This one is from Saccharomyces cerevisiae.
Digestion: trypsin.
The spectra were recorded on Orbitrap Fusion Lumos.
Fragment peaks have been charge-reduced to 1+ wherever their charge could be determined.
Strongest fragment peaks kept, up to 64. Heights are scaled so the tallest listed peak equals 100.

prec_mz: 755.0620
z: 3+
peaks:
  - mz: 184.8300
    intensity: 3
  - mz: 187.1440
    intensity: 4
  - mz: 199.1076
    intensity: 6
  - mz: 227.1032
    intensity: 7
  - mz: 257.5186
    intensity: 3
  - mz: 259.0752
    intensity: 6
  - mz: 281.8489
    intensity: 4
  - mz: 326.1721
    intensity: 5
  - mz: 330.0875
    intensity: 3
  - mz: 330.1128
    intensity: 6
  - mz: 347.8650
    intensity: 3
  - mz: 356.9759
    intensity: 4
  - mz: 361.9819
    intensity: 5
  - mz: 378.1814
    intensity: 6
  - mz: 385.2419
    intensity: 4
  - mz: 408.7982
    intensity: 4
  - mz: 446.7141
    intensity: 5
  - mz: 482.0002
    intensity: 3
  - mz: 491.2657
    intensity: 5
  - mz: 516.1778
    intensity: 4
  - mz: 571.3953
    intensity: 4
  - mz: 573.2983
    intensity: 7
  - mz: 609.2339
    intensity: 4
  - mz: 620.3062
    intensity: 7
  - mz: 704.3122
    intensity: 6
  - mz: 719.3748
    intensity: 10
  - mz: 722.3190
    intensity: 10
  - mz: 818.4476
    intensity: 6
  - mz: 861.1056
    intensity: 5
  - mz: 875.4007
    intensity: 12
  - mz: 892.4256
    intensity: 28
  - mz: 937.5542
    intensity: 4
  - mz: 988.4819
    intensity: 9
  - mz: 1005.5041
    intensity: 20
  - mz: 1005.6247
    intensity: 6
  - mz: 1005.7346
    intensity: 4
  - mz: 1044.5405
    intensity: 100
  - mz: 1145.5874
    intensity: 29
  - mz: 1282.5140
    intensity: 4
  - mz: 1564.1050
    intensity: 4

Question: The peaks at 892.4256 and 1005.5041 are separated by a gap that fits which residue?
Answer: Gap 113.0785: leucine or isoleucine (L/I), residue mass 113.0841.

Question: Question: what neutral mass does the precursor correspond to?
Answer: 2262.164 Da, the result of (m/z minus 1.00728) times 3.

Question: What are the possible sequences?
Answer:
1. EM[Oxidation]AFNLLGLLTPEVVELCQK, probability 0.99

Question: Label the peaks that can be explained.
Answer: {"1044.5405": "y9", "1145.5874": "y10", "892.4256": "b8", "1005.5041": "b9", "875.4007": "b8-NH3", "722.3190": "b6", "719.3748": "y6", "988.4819": "b9-NH3", "227.1032": "int. PE", "620.3062": "y5", "573.2983": "y10(2+)", "330.1128": "b3-H2O", "818.4476": "y7", "199.1076": "int. TP", "259.0752": "b2-H2O", "378.1814": "y3", "704.3122": "b6-H2O", "491.2657": "y4", "326.1721": "int. PEV", "609.2339": "b5", "385.2419": "int. GLLT"}